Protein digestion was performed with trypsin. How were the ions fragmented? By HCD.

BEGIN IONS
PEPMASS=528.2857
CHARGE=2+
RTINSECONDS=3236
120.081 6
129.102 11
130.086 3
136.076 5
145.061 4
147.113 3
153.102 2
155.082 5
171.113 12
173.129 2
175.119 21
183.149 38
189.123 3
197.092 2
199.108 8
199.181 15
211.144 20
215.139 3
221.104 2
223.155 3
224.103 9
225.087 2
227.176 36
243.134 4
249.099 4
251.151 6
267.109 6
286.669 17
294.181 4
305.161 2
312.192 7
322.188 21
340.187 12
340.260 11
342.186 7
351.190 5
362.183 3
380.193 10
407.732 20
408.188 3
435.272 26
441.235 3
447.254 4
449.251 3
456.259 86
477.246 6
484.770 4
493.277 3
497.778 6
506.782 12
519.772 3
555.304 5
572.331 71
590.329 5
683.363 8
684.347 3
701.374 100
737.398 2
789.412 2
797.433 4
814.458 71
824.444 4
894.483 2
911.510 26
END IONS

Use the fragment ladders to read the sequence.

Converting the precursor at m/z 528.2857 (2+) to neutral mass gives 1054.557 Da.

y series, reading in from the C-terminus, initial value water plus a proton (19.018):
y1 175.119: +156.101 = R
y2 322.188: +147.069 = F
y3 435.272: +113.084 = L/I
y4 572.331: +137.059 = H
y5 701.374: +129.043 = E
y6 814.458: +113.084 = L/I
y7 911.510: +97.052 = P
Step from the final y ion to the whole peptide (MH+): 144.05 = a gap, perhaps G + S

Putting the steps together: [144.05]PLEHLFR. This is not a full sequence. L is written for L/I.

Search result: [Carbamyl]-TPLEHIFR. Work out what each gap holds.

144.05 = [Carbamyl]-T (calculated 144.053)
Peptide mass: 1054.556 Da (calculated).

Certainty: very high, 99%
Interpreted peaks:
  120.08 imm(F)
  145.06 b1
  175.12 y1
  183.15 int(PL-CO)
  211.14 int(PL)
  215.14 int(LE-CO)
  223.16 int(HI-CO)
  224.10 b2-H2O
  243.13 int(LE)
  249.10 int(EH-H2O)
  251.15 int(HI)
  267.11 int(EH)
  286.67 y4++
  305.16 y2-NH3
  322.19 y2
  340.19 int(PLE)
  342.19 y5-H2O++
  351.19 y5++
  362.18 int(LEH-H2O)
  380.19 int(LEH)
  407.73 y6++
  435.27 y3
  441.24 b7++
  447.25 y7-H2O++
  456.26 y7++
  477.25 int(PLEH)
  493.28 int(LEHI)
  519.77 p-NH3++
  555.30 y4-NH3
  572.33 y4
  590.33 int(PLEHI)
  683.36 y5-H2O
  684.35 y5-NH3
  701.37 y5
  737.40 int(PLEHIF)
  797.43 y6-NH3
  814.46 y6
  894.48 y7-NH3
  911.51 y7